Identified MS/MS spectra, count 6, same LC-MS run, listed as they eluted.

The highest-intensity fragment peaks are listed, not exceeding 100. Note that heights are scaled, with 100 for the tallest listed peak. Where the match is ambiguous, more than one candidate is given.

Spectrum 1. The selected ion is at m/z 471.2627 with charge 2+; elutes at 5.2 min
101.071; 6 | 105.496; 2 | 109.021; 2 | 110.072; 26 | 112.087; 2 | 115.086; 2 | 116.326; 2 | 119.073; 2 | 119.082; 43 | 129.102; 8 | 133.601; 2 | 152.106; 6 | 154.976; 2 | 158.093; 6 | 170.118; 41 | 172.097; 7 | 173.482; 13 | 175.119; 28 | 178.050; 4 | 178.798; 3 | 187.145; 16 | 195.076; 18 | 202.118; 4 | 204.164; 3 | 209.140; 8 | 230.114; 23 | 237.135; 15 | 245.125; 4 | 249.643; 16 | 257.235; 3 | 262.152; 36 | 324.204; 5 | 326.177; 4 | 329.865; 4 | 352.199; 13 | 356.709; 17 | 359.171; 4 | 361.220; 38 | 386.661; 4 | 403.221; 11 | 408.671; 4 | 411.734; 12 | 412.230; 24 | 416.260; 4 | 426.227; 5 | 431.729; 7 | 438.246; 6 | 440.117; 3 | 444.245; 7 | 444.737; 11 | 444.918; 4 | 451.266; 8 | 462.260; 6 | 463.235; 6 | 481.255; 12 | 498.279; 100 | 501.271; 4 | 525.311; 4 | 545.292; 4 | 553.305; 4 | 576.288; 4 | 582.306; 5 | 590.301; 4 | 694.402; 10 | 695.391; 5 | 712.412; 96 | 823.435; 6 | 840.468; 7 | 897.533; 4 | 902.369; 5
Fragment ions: 175.119: y1+ | 262.152: y2+ | 361.220: y3+ | 498.279: y4+ | 249.643: y4++ | 712.412: y5+ | 356.709: y5++ | 840.468: y6+ | 230.114: b2+ | 444.245: b3+ | 158.093: y1-NH3+ | 245.125: y2-NH3+ | 481.255: y4-NH3+ | 694.402: y5-H2O+ | 695.391: y5-NH3+ | 411.734: y6-H2O++ | 412.230: y6-NH3++ | 202.118: a2+ | 462.260: p-H2O++ | 209.140: int(HV-CO) | 237.135: int(HV) | 324.204: int(K[hydroxyisobutyryl]H-CO) | 352.199: int(K[hydroxyisobutyryl]H) | 451.266: int(K[hydroxyisobutyryl]HV) | 101.071: imm Q | 110.072: imm H | 112.087: imm R-NH3
Possible identities:
* TQK[hydroxyisobutyryl]HVSR, probability 0.90
Error: +1.9 ppm
Source protein: Large ribosomal subunit protein eL34 (Rpl34, Q9D1R9)

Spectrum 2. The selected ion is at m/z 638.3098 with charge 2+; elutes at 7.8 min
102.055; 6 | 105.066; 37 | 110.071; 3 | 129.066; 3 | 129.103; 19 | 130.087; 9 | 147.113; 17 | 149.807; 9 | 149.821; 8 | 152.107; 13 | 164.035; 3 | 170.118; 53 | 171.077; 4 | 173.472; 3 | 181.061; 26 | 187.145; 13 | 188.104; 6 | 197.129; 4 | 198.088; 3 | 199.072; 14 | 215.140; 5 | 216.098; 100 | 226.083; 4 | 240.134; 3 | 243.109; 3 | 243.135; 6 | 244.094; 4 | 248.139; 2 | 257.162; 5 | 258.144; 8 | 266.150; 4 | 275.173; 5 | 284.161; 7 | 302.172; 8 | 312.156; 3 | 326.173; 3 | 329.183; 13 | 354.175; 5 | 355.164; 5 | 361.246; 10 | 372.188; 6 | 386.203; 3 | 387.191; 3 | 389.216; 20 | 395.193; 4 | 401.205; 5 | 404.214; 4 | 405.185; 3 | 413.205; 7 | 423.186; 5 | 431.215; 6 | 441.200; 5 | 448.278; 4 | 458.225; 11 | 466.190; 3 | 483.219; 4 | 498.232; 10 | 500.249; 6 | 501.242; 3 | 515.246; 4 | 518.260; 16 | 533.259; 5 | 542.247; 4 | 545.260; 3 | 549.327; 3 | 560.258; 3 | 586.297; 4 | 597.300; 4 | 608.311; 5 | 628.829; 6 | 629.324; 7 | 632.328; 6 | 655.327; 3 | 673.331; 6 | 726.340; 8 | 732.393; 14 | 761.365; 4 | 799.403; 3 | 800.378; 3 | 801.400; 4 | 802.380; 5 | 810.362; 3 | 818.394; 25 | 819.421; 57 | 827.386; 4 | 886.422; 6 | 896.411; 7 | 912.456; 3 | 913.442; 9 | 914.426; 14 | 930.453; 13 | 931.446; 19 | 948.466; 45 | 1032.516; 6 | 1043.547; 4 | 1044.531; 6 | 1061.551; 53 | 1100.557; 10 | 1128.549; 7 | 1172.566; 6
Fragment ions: 147.113: y1+ | 404.214: y3+ | 533.259: y4+ | 632.328: y5+ | 761.365: y6+ | 818.394: y7+ | 1032.516: y8+ | 244.094: b2+ | 458.225: b3+ | 515.246: b4+ | 372.188: b6++ | 129.103: y1-H2O+ | 130.087: y1-NH3+ | 258.144: y2-H2O+ | 386.203: y3-H2O+ | 387.191: y3-NH3+ | 800.378: y7-H2O+ | 226.083: b2-H2O+ | 441.200: b3-NH3+ | 726.340: b6-NH3+ | 216.098: a2+ | 401.205: int(EK[hydroxyisobutyryl]G) | 102.055: imm E
Possible identities:
* NEK[hydroxyisobutyryl]GEVEQEK, probability 0.90
Error: +4.7 ppm
Source protein: Plasma membrane calcium-transporting ATPase 4 (Atp2b4, Q6Q477)

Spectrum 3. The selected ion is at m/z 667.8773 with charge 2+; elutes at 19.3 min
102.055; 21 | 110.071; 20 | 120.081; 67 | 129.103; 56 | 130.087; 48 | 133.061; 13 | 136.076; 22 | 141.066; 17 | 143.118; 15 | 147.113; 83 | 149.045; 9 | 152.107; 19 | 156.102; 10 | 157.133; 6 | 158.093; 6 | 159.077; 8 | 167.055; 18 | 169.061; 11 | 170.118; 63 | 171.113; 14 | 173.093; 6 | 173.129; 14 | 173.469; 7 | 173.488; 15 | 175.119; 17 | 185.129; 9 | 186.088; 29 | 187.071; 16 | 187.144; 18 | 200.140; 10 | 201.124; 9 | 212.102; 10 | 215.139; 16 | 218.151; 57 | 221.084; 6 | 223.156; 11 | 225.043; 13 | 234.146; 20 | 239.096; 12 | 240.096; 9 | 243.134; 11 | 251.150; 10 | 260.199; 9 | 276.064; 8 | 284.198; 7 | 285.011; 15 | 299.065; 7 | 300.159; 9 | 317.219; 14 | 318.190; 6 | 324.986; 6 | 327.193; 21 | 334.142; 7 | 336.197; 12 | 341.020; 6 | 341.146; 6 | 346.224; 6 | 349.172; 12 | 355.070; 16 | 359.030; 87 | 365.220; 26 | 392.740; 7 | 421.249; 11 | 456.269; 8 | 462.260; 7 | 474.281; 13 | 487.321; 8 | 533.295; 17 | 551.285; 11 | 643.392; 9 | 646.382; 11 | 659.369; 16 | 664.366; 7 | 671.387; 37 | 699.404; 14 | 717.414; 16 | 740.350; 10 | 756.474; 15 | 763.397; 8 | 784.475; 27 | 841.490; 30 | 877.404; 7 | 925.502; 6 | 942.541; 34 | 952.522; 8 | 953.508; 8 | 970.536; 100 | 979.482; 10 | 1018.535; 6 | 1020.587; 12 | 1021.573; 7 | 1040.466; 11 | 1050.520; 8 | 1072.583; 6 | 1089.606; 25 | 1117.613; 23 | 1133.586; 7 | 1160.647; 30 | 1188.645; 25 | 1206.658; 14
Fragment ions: 147.113: y1+ | 218.151: y2+ | 365.220: y3+ | 551.285: y5+ | 664.366: y6+ | 671.387: b6+ | 336.197: b6++ | 784.475: b7+ | 392.740: b7++ | 841.490: b8+ | 421.249: b8++ | 970.536: b9+ | 1117.613: b10+ | 1188.645: b11+ | 129.103: y1-H2O+ | 130.087: y1-NH3+ | 200.140: y2-H2O+ | 201.124: y2-NH3+ | 1089.606: y10-H2O+ | 1160.647: y11-H2O+ | 327.193: b6-H2O++ | 952.522: b9-H2O+ | 953.508: b9-NH3+ | 643.392: a6+ | 756.474: a7+ | 942.541: a9+ | 659.369: p-NH3++ | 300.159: int(LGE) | 334.142: int(GEF) | 102.055: imm E | 120.081: imm F
Possible identities:
* RAAASK[hydroxyisobutyryl]LGEFAK, probability 0.90
Error: +3.5 ppm

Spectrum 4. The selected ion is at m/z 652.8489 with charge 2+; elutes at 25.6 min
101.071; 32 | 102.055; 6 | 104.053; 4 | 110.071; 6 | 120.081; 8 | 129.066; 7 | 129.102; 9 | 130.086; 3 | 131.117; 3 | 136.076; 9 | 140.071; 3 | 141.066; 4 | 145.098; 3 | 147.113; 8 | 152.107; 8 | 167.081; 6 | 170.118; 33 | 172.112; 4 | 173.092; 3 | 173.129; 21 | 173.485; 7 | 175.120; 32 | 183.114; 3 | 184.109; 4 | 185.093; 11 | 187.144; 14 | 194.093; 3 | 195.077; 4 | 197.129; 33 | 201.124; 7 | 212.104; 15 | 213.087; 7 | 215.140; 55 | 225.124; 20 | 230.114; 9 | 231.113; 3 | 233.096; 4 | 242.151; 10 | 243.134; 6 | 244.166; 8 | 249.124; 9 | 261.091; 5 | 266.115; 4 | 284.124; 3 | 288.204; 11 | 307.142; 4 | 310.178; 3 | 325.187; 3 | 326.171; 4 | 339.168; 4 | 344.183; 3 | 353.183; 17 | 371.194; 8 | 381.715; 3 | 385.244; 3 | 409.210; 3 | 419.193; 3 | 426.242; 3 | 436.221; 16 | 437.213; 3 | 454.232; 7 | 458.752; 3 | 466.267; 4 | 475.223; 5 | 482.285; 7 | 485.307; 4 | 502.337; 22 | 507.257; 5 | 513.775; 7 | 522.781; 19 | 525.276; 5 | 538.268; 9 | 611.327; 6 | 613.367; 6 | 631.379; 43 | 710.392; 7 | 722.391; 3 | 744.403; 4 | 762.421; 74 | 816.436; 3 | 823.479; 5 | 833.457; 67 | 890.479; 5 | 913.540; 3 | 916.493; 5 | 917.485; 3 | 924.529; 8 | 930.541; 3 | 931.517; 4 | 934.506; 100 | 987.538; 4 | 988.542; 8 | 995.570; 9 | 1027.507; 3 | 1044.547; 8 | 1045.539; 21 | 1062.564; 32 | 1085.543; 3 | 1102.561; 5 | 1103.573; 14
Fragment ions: 175.120: y1+ | 288.204: y2+ | 502.337: y3+ | 631.379: y4+ | 762.421: y5+ | 381.715: y5++ | 833.457: y6+ | 934.506: y7+ | 1062.564: y8+ | 243.134: b2+ | 371.194: b3+ | 485.307: y3-NH3+ | 613.367: y4-H2O+ | 744.403: y5-H2O+ | 816.436: y6-NH3+ | 916.493: y7-H2O+ | 917.485: y7-NH3+ | 458.752: y7-H2O++ | 1044.547: y8-H2O+ | 1045.539: y8-NH3+ | 522.781: y8-H2O++ | 225.124: b2-H2O+ | 353.183: b3-H2O+ | 454.232: b4-H2O+ | 102.055: a1+ | 215.140: a2+ | 145.098: int(TA-CO) | 173.092: int(TA) | 212.104: int(QT-H2O) | 230.114: int(QT) | 233.096: int(ME-CO) | 242.151: int(LQ) | 261.091: int(ME) | 326.171: int(EK[hydroxyisobutyryl]-H2O) | 344.183: int(EK[hydroxyisobutyryl]) | 475.223: int(MEK[hydroxyisobutyryl]) | 101.071: imm Q | 104.053: imm M
Possible identities:
* ELQTAMEK[hydroxyisobutyryl]LR, probability 0.90
Error: +2.0 ppm
Source protein: MAGUK p55 subfamily member 2 (Mpp2, Q9WV34)

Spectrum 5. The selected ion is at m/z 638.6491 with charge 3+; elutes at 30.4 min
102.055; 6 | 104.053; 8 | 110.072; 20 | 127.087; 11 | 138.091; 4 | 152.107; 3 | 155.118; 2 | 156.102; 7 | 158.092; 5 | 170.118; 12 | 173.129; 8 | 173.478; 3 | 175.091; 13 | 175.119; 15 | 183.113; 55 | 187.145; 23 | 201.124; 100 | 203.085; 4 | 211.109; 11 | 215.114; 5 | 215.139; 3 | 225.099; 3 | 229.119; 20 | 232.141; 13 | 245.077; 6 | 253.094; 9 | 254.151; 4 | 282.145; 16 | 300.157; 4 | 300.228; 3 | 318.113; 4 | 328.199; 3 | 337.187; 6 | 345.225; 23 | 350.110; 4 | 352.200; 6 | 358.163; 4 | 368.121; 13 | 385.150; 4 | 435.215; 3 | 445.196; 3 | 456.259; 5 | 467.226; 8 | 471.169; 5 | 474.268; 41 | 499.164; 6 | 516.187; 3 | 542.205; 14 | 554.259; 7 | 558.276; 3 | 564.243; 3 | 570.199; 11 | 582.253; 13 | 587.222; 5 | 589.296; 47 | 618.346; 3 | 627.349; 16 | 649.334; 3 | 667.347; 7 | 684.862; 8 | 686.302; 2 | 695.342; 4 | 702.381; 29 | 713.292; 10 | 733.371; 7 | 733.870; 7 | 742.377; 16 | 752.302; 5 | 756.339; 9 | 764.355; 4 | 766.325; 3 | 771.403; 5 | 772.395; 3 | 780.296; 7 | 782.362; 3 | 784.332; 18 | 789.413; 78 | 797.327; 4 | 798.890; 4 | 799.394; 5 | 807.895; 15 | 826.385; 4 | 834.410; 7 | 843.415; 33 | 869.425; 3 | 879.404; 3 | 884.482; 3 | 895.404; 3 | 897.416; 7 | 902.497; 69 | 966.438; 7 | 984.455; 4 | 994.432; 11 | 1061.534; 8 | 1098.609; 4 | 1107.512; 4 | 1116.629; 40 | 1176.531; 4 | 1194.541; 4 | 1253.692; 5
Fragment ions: 175.119: y1+ | 232.141: y2+ | 345.225: y3+ | 474.268: y4+ | 589.296: y5+ | 702.381: y6+ | 789.413: y7+ | 902.497: y8+ | 1116.629: y9+ | 1253.692: y10+ | 627.349: y10++ | 684.862: y11++ | 742.377: y12++ | 807.895: y13++ | 843.415: y14++ | 229.119: b2+ | 300.157: b3+ | 158.092: y1-NH3+ | 215.114: y2-NH3+ | 328.199: y3-NH3+ | 456.259: y4-H2O+ | 771.403: y7-H2O+ | 884.482: y8-H2O+ | 618.346: y10-H2O++ | 733.371: y12-H2O++ | 798.890: y13-H2O++ | 834.410: y14-H2O++ | 211.109: b2-H2O+ | 282.145: b3-H2O+ | 780.296: b7-H2O+ | 994.432: b8-H2O+ | 1107.512: b9-H2O+ | 554.259: b9-H2O++ | 1194.541: b10-H2O+ | 102.055: a1+ | 201.124: a2+ | 175.091: int(AM-CO) | 203.085: int(AM) | 225.099: int(DH-CO) | 245.077: int(DE) | 253.094: int(DH) | 318.113: int(AMD) | 352.200: int(HK[hydroxyisobutyryl]) | 358.163: int(LDE) | 368.121: int(DDH) | 445.196: int(SLDE) | 467.226: int(DHK[hydroxyisobutyryl]) | 499.164: int(MDDH) | 582.253: int(DDHK[hydroxyisobutyryl]) | 104.053: imm M | 110.072: imm H | 733.870: y12-H2O++ isotope | 799.394: y13-H2O++ isotope
Possible identities:
* EVAMDDHK[hydroxyisobutyryl]LSLDELGR, probability 0.90
Error: +2.8 ppm
Source protein: Sodium/potassium-transporting ATPase subunit alpha-2 (Atp1a2, Q6PIE5)

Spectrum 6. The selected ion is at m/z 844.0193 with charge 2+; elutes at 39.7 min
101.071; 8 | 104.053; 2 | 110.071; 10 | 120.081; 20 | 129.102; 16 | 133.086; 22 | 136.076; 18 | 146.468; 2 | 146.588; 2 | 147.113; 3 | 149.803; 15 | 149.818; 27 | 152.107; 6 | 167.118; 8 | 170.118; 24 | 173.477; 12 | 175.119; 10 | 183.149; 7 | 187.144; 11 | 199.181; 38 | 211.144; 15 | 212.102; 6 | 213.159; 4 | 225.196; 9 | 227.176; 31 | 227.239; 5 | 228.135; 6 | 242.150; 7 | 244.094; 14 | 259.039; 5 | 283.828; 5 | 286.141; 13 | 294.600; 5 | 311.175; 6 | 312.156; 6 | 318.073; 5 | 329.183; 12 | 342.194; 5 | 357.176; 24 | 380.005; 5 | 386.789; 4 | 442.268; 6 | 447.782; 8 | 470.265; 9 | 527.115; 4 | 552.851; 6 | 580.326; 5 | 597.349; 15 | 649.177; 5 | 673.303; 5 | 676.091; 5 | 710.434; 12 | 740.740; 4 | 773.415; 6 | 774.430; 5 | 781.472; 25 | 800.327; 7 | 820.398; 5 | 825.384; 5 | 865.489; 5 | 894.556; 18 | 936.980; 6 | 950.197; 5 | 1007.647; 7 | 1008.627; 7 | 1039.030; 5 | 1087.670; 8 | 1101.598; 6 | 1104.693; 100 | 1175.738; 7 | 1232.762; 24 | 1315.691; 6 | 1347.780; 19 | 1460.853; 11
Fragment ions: 175.119: y1+ | 597.349: y4+ | 710.434: y5+ | 781.472: y6+ | 894.556: y7+ | 447.782: y7++ | 1007.647: y8+ | 1104.693: y9+ | 552.851: y9++ | 1175.738: y10+ | 1232.762: y11+ | 1347.780: y12+ | 1460.853: y13+ | 227.176: b2+ | 580.326: y4-NH3+ | 1087.670: y9-NH3+ | 199.181: a2+ | 183.149: int(PL-CO) | 211.144: int(PL) | 244.094: int(DGA) | 286.141: int(LDG) | 357.176: int(LDGA) | 110.071: imm H
Possible identities:
* LLLDGAPLIAIHK[hydroxyisobutyryl]AR, probability 0.90
Error: +2.9 ppm
Source protein: Haloacid dehalogenase-like hydrolase domain-containing protein 2 (Hdhd2, Q3UGR5)

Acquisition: Taxonomy: Mus musculus. Protease used: trypsin. Mass spectrometer Q Exactive Plus, fragmentation HCD.